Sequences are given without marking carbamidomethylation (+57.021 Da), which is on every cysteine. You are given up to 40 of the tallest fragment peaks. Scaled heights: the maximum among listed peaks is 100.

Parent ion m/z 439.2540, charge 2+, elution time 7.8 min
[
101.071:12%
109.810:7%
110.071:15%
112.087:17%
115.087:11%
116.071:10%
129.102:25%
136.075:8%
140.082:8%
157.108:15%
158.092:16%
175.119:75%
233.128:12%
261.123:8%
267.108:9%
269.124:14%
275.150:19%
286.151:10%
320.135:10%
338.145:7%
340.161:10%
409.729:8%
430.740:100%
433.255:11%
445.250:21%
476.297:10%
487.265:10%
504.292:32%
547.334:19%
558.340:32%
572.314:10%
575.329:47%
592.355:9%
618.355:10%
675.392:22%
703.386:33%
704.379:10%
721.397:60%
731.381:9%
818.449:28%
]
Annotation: 175.119 (y1), 445.250 (y4), 558.340 (y5), 721.397 (y6), 433.255 (b3), 504.292 (b4), 575.329 (b5), 703.386 (b6), 157.108 (y1-H2O), 158.092 (y1-NH3), 286.151 (y2-NH3), 487.265 (b4-NH3), 476.297 (a4), 547.334 (a5), 675.392 (a6), 430.740 (precursor-NH3++), 101.071 (Q immonium), 112.087 (R-NH3 immonium), 136.075 (Y immonium)
Peptide matches:
#1 RYLAAQR	very strong
Modified residues: none | Mass error: +0.5 ppm | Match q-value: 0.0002 | Precursor neutral mass: 876.493 Da | Residues the ladder does not order: none

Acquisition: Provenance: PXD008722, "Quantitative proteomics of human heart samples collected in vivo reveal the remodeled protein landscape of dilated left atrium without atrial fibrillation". Sample source (organism): Homo sapiens. Sample conditions: material: right atrium biopsy; clinical group: mitral valve regurgitation; fraction: 3. Digestion protease: trypsin. Spectra from Q Exactive, fragmentation method HCD.